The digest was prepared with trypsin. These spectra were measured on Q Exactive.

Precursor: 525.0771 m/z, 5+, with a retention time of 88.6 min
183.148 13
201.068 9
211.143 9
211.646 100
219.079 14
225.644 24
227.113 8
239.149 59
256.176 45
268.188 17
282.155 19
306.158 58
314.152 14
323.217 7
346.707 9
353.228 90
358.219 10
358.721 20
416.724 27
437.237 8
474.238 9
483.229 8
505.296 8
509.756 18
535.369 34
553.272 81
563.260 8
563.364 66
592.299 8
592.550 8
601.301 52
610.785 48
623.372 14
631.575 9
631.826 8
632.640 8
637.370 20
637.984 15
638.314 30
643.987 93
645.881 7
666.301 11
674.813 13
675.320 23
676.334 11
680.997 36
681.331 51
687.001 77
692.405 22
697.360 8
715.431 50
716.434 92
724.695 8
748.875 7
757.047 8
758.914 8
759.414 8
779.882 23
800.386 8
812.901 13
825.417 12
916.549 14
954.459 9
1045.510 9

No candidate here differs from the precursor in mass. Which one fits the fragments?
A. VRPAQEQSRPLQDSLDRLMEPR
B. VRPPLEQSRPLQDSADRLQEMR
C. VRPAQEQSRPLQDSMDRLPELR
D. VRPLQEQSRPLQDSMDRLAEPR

(B)

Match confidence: near certain
Fragment matches: 306.16: y2; 563.26: y4; 416.72: y6^2+; 474.24: y7^2+; 509.76: y8^2+; 553.27: y9^2+; 610.79: y10^2+; 674.81: y11^2+; 779.88: y13^2+; 601.30: y15^3+; 643.99: y16^3+; 687.00: y17^3+; 724.70: y18^3+; 757.05: y19^3+; 256.18: b2; 353.23: b3; 225.64: b4^2+; 563.36: b5; 692.41: b6; 346.71: b6^2+; 637.37: b11^2+; 758.91: b13^2+; 666.30: y11-NH3^2+; 239.15: b2-NH3; 535.37: a5; 183.15: internal PL-CO; 211.14: internal PL; 437.24: internal PPLE; 759.41: b13^2+ iso1